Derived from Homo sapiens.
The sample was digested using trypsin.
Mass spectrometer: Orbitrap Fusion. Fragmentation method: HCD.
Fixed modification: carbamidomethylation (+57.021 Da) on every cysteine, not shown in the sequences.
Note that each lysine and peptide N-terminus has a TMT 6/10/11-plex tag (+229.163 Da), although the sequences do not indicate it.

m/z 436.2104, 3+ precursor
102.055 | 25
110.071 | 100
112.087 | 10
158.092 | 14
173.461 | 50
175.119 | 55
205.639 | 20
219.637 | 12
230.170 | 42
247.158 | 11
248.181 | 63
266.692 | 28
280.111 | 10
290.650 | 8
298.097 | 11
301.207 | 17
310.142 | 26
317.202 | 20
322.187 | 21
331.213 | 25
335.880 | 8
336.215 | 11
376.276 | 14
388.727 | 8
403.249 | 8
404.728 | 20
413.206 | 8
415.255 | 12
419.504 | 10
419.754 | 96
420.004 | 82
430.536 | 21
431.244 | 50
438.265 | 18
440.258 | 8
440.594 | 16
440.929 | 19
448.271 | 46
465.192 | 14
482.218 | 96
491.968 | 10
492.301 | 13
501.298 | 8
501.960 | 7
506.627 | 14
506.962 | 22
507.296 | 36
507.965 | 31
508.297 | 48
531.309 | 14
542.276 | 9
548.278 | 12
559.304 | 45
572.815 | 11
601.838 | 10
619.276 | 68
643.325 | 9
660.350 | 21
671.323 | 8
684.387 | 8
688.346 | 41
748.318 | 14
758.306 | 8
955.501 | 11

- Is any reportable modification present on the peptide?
  None.

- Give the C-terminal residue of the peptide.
  Arginine [R].

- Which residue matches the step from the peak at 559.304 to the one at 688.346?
  The step is 129.042; glutamate (E) has residue mass 129.043 and matches it.

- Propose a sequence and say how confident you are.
  SNQEHCFR (99%)

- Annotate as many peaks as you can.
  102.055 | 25 immonium E
110.071 | 100 immonium H
112.087 | 10 immonium R-NH3
158.092 | 14 y1-NH3
173.461 | 50 ?
175.119 | 55 y1
205.639 | 20 ?
219.637 | 12 ?
230.170 | 42 tag ion
247.158 | 11 ?
248.181 | 63 ?
266.692 | 28 ?
280.111 | 10 ?
290.650 | 8 ?
298.097 | 11 ?
301.207 | 17 ?
310.142 | 26 y4^2
317.202 | 20 b1
322.187 | 21 y2
331.213 | 25 ?
335.880 | 8 ?
336.215 | 11 ?
376.276 | 14 ?
388.727 | 8 ?
403.249 | 8 a2
404.728 | 20 ?
413.206 | 8 b5^2
415.255 | 12 ?
419.504 | 10 ?
419.754 | 96 ?
420.004 | 82 ?
430.536 | 21 p-NH3^3
431.244 | 50 b2
438.265 | 18 ?
440.258 | 8 ?
440.594 | 16 ?
440.929 | 19 ?
448.271 | 46 ?
465.192 | 14 y3-NH3
482.218 | 96 y3
491.968 | 10 ?
492.301 | 13 ?
501.298 | 8 ?
501.960 | 7 ?
506.627 | 14 ?
506.962 | 22 ?
507.296 | 36 ?
507.965 | 31 ?
508.297 | 48 ?
531.309 | 14 a3
542.276 | 9 b3-NH3
548.278 | 12 ?
559.304 | 45 b3
572.815 | 11 ?
601.838 | 10 ?
619.276 | 68 y4
643.325 | 9 ?
660.350 | 21 a4
671.323 | 8 b4-NH3
684.387 | 8 ?
688.346 | 41 b4
748.318 | 14 y5
758.306 | 8 ?
955.501 | 11 ?

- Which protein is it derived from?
  Cilia- and flagella-associated protein 43 (CFAP43, Q8NDM7), residues 186 to 193.